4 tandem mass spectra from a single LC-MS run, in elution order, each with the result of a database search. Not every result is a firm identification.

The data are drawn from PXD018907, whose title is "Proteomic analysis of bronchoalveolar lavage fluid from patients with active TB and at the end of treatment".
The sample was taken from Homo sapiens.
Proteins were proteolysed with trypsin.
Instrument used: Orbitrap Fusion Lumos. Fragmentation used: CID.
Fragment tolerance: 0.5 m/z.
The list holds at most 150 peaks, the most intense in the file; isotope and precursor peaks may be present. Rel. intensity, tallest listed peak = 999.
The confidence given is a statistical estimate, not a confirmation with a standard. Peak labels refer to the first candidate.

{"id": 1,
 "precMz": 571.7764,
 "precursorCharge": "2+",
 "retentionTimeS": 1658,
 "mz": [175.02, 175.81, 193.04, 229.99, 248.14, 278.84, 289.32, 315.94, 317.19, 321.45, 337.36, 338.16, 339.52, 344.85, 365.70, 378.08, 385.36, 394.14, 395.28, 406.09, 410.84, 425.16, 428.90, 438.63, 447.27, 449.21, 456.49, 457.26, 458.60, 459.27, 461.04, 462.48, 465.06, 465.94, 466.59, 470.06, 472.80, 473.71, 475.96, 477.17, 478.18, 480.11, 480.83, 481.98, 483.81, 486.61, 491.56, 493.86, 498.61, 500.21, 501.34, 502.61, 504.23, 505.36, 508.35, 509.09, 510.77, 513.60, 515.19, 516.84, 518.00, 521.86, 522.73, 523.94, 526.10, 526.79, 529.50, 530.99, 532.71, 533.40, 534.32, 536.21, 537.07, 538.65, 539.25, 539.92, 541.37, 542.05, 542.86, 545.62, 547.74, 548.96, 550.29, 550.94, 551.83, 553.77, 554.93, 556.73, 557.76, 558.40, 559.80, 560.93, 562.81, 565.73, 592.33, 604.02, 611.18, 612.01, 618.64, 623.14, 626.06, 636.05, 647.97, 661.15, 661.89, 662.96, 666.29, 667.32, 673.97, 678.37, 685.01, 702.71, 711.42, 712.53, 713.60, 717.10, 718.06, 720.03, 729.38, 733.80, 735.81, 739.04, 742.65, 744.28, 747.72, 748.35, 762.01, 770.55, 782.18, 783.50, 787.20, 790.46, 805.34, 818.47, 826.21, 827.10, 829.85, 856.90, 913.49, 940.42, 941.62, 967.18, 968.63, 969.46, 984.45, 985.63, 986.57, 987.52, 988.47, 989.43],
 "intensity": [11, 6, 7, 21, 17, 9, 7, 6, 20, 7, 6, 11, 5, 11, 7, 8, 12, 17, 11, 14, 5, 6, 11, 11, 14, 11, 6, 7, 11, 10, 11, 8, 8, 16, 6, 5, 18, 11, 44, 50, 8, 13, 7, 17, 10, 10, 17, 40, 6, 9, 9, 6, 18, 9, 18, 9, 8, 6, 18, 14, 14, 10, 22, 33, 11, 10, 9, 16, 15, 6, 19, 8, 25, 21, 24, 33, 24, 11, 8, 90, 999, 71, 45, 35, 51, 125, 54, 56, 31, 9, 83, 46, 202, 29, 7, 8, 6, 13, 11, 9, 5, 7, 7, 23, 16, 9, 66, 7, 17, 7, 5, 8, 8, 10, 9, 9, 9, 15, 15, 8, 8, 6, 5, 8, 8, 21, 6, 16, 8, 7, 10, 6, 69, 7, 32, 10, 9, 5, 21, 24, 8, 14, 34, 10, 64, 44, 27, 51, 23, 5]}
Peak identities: 562.81 p-H2O²⁺, 805.34 b6, 666.29 y6, 477.17 b2, 940.42 a7, 661.15 b4, 748.35 b5, 478.18 b2+i, 667.32 y6+i
Peptide matches:
1. (+229.16)-SC(+57.02)PSSGYR | 0.98
Order not fixed by the main ion series: S1-C2, P3-S4, Y7-R8

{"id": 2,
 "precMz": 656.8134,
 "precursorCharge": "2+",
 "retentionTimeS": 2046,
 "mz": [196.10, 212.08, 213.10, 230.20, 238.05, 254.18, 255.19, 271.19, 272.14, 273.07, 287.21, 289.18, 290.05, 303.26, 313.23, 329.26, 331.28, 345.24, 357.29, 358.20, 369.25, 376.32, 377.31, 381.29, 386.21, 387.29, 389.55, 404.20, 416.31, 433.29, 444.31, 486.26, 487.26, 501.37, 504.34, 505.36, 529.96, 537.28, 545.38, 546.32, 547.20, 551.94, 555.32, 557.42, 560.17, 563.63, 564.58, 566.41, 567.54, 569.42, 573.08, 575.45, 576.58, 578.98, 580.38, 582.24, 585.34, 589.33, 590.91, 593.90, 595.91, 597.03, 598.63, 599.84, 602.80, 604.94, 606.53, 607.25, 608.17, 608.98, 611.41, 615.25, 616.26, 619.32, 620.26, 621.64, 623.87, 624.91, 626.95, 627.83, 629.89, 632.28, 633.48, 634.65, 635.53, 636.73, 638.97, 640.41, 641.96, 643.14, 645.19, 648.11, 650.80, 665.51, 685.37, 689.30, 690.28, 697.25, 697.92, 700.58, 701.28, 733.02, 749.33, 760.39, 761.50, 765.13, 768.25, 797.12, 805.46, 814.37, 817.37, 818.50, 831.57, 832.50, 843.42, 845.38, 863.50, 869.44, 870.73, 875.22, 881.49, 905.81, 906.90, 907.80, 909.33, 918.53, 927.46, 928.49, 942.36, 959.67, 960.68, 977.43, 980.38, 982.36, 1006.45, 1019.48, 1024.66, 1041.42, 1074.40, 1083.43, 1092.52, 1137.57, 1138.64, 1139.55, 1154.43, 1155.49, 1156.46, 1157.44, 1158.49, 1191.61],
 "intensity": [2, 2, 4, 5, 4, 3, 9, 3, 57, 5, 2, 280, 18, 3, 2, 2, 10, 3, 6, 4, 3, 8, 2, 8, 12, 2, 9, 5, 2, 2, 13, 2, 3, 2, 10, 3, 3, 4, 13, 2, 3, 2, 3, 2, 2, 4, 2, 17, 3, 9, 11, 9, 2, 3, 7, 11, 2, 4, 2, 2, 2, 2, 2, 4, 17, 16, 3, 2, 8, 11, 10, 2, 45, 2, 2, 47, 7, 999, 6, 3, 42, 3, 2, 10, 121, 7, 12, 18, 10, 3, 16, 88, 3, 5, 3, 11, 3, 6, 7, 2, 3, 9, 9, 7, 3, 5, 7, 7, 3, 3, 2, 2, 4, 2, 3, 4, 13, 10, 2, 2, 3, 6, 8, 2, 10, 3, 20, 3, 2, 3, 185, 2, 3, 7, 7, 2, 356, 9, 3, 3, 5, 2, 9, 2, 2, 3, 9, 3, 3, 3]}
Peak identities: 1024.66 b7, 289.18 y2, 648.11 p-H2O²⁺, 272.14 y2-NH3
Peptide matches:
1. (+229.16)-TITGM(+15.99)C(+57.02)N(+0.98)NR | 0.98
Order not fixed by the main ion series: T1-N7, N8-R9

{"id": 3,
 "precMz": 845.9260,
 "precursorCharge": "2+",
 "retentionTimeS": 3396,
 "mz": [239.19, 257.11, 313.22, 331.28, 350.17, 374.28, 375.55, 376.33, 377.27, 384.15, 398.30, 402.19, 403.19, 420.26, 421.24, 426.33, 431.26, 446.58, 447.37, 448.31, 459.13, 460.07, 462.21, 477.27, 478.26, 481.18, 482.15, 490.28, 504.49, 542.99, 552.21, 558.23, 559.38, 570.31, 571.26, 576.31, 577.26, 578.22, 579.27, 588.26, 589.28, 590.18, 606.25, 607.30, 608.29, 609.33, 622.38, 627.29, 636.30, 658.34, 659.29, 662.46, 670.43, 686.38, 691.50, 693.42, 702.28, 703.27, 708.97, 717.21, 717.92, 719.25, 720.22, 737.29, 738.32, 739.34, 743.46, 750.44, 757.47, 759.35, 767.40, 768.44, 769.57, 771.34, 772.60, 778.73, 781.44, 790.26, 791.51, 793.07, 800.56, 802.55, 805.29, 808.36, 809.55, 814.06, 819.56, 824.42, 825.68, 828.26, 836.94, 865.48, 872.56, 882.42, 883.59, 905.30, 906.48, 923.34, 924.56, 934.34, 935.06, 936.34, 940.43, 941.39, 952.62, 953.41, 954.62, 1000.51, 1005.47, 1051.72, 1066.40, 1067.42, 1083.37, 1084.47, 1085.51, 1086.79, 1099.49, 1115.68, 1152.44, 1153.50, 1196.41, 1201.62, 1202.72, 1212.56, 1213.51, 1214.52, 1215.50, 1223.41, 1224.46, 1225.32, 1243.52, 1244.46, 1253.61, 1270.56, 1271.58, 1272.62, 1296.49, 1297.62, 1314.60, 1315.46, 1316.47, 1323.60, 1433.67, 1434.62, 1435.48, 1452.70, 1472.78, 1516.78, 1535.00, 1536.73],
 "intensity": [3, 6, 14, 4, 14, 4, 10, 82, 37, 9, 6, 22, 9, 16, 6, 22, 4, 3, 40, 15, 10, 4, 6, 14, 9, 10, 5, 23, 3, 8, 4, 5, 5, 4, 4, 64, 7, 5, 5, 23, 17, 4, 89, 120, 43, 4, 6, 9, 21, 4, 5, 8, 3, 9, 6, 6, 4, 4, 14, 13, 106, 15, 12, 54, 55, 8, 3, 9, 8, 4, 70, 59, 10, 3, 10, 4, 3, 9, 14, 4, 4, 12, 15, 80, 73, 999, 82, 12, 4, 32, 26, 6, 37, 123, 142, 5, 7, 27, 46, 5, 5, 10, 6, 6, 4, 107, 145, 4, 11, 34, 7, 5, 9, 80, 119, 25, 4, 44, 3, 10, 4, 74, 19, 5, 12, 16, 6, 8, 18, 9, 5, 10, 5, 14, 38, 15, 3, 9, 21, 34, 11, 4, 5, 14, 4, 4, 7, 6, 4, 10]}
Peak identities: 819.56 y6, 1201.62 y10, 576.31 y4, 1115.68 b8, 872.56 b6, 836.94 p-H2O²⁺, 490.28 b2, 1314.60 y11, 1202.72 y10+i, 577.26 y4+i
Peptide matches:
1. (+229.16)-M(+15.99)LPVADQDQC(+57.02)IR | 0.75
2. something else | 0.25

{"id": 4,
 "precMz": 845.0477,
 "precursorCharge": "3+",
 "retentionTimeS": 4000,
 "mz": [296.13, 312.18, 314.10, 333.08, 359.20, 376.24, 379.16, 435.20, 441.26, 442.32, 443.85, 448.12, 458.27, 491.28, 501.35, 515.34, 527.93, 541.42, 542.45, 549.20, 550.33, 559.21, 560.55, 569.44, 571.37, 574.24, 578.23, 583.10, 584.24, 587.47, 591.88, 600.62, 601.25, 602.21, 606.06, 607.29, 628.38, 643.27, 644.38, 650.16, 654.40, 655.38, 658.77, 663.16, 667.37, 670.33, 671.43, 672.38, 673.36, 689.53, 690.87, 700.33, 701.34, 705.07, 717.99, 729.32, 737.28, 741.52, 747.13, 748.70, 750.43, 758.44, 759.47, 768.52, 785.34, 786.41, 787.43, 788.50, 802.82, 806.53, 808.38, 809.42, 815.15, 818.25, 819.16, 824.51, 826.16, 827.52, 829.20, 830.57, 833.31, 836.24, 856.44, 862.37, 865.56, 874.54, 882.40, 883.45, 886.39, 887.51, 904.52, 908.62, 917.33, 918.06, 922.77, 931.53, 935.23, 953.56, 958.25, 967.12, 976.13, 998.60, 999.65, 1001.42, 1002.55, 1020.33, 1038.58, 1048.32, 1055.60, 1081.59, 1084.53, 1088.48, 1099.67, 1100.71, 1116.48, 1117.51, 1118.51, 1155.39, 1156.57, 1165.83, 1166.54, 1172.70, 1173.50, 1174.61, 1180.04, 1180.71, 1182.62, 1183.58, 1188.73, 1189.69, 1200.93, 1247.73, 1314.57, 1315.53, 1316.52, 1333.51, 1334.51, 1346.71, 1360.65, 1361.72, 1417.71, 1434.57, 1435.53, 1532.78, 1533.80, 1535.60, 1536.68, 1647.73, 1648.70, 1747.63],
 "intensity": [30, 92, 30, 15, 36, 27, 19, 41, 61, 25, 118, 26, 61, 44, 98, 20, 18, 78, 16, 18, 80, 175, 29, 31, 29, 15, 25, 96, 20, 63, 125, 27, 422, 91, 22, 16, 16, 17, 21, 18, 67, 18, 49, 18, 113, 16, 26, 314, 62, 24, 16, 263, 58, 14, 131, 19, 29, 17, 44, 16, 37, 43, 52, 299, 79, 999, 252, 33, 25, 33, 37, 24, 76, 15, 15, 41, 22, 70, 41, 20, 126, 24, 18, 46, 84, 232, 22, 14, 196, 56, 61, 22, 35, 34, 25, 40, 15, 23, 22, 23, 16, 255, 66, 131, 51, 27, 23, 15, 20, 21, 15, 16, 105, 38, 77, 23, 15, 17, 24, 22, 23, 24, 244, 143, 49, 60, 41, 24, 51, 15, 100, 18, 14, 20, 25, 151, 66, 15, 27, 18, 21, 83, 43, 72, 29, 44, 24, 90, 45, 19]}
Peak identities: 786.41 b5, 601.25 y4, 672.38 b4, 768.52 y12²⁺ or b5-H2O, 700.33 y5, 998.60 b7, 787.43 b5+i, 1173.50 y9, 874.54 y14²⁺, 886.39 y6, 559.21 b3 or y8²⁺, 1333.51 y10, 1174.61 y9+i, 717.99 y11²⁺, 1001.42 y7, 591.88 b9-H2O²⁺, 443.85 y6²⁺, 667.37 y10²⁺, 1099.67 b8, 501.35 y7²⁺, 312.18 y2, 602.21 y4+i, 1647.73 b13, 865.56 b6-H2O or y14-H2O²⁺, 1434.57 y11, 1116.48 y8, 1532.78 b12, 654.40 b4-H2O, 1334.51 y10+i, 999.65 b7+i, 673.36 b4+i, 458.27 b2, 441.26 y3, 701.34 y5+i, 887.51 y6+i, 1002.55 y7+i, 1180.04 b18²⁺, 1648.70 b13+i, 1535.60 y12, 1435.53 y11+i, 824.51 b13²⁺, 1182.62 b9-H2O, 931.53 y15²⁺, 1100.71 b8+i, 359.20 b1, 1533.80 b12+i, 1360.65 b10, 442.32 y3+i, 1316.52 y10-NH3, 1536.68 y12+i, 1117.51 y8+i, 1081.59 b8-H2O, 1417.71 b11, 1747.63 y14, 655.38 b4-H2O+i, 1361.72 b10+i
Peptide matches:
1. (+229.16)-EVTINPDTTC(+57.02)GN(+0.98)DWVC(+57.02)EHR | 0.99
Order not fixed by the main ion series: T3-I4, P6-D7